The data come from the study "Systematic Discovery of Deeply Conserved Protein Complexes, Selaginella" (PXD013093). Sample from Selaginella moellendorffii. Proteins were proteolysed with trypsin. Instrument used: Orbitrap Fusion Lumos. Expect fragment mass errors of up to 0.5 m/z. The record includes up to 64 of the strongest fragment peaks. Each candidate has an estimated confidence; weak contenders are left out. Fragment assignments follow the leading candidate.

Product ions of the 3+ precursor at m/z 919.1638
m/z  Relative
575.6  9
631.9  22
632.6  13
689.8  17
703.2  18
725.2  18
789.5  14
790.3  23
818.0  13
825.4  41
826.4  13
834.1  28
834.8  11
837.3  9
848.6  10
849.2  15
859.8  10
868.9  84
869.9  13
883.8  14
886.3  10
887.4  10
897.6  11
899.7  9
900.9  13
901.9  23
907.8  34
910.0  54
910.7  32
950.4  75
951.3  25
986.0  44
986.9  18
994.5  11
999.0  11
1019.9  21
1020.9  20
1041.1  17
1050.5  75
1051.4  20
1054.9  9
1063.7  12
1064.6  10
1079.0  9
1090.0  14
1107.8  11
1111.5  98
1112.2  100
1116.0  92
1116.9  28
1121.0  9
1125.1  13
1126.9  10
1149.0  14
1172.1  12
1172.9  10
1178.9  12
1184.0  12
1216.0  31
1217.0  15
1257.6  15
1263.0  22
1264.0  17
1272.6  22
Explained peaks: {"575.6": "y5", "1263.0": "y12", "689.8": "y13^2 +D", "725.2": "y14^2 +A", "825.4": "y16^2 +AE", "868.9": "y17^2 +S", "950.4": "y18^2 +Y", "986.0": "y19^2 +A", "1050.5": "y20^2 +E", "1116.0": "y21^2 +M", "1216.0": "y23^2 +SL", "1272.6": "y24^2 +L", "1107.8": "b10", "1178.9": "b11 +A", "1264.0": "y12 isotope"}
Putative peptide: VLLSLMEAYSAEADPAVLGHLITVSR [0.99]
Elemental formula: C123H203N31O38S; Monoisotopic mass: 2754.4626 Da; Precursor error: +2.5 ppm; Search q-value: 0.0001; Residues the ladder does not order: V1-L2, S4-L5, P15-L21, I22-R26